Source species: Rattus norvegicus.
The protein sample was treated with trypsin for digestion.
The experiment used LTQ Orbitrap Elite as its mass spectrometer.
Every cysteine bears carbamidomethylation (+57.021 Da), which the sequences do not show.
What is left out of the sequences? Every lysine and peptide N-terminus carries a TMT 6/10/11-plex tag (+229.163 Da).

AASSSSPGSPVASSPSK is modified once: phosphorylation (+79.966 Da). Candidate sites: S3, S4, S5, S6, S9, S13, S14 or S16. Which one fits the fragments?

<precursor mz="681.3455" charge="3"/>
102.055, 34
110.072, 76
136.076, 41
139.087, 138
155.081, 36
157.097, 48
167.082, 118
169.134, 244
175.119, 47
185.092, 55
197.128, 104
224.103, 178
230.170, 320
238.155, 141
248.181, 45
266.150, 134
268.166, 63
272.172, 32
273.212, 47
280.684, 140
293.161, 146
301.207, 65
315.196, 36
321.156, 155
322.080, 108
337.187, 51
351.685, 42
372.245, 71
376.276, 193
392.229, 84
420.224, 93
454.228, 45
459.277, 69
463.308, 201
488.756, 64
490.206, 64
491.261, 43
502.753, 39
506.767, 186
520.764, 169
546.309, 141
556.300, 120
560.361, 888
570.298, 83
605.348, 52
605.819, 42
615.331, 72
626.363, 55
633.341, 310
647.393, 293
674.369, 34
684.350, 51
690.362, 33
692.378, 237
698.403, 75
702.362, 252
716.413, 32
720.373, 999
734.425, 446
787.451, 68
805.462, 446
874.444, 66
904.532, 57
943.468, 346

There is a fit between b6 at 720.373 and b8 at 874.444 and S9, and none between b6 at 720.373 and b8 at 874.444 and S6. Judged by b5 at 633.341, b6 at 720.373 and b8 at 874.444, the fit is to S9 and not to S5. The observation of y5 at 734.425, y6 at 805.462 and y7 at 904.532 is consistent with S9 and inconsistent with S13. The peptide is AASSSSPGS[+79.9663]PVASSPSK, with the modification on S9.

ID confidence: 99%
Fragment matches: 376.276 [y1]; 463.308 [y2]; 560.361 [y3]; 280.684 [y3^2]; 647.393 [y4]; 734.425 [y5]; 805.462 [y6]; 904.532 [y7]; 301.207 [b1]; 372.245 [b2]; 459.277 [b3]; 546.309 [b4]; 633.341 [b5]; 720.373 [b6]; 874.444 [b8]; 272.172 [y3-NH3^2]; 315.196 [y4-H2O^2]; 716.413 [y5-H2O]; 787.451 [y6-H2O]; 615.331 [b5-H2O]; 702.362 [b6-H2O]; 943.468 [b9-H3PO4]; 273.212 [a1]; 605.348 [a5]; 692.378 [a6]; 155.081 [internal PG]; 157.097 [internal SP-CO]; 167.082 [internal SP-H2O]; 169.134 [internal PV-CO]; 185.092 [internal SP]; 197.128 [internal PV]; 268.166 [internal PVA]; 322.080 [internal PGS[+79.9663]]; 230.170 [whole tag]